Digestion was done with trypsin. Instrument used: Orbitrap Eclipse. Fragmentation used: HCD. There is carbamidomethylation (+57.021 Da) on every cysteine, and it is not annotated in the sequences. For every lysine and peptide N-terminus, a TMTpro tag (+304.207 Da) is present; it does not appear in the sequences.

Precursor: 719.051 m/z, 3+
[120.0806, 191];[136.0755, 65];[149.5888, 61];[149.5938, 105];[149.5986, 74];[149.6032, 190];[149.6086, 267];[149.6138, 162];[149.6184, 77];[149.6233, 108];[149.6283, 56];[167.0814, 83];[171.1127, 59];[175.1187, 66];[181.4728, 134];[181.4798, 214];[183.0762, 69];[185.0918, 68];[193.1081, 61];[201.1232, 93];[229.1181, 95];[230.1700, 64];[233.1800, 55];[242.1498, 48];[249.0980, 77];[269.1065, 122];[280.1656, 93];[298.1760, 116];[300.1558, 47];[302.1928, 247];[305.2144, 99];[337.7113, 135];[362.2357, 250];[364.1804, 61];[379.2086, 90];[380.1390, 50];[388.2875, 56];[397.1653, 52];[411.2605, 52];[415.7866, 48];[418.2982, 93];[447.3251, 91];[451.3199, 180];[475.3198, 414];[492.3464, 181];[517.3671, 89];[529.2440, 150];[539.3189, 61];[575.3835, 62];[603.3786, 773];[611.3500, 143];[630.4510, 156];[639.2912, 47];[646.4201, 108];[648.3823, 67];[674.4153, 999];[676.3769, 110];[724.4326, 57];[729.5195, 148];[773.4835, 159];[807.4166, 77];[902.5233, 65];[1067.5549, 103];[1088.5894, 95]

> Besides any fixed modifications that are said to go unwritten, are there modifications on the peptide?
The answer is no.

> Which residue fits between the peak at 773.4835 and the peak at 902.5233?
The difference is 129.0398, which corresponds to glutamate (E), residue mass 129.0426.

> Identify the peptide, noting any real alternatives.
GLQAVEADPSLLQHMLE
Match confidence: 0.99
Next best: n/a

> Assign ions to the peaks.
674.4153 (b4), 603.3786 (b3), 475.3198 (b2), 362.2357 (b1), 773.4835 (b5), 529.2440 (y4), 298.1760 (int(PSL)), 676.3769 (int(PSLLQH)), 646.4201 (a4), 1067.5549 (y9), 305.2144 (whole tag), 1088.5894 (b8), 280.1656 (int(PSL-H2O)), 447.3251 (a2), 379.2086 (int(LQH)), 902.5233 (b6), 575.3835 (a3), 539.3189 (int(PSLLQ)), 397.1653 (int(QHM)), 411.2605 (int(PSLL)), 300.1558 (int(AVE)), 639.2912 (y5-H2O)

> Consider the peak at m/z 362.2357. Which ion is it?
m/z: 362.2357 | Ion: b1 | Description: the first residue (G), charge 1+

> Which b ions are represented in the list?
b1, b2, b3, b4, b5, b6 and b8.

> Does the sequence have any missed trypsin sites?
No site was missed.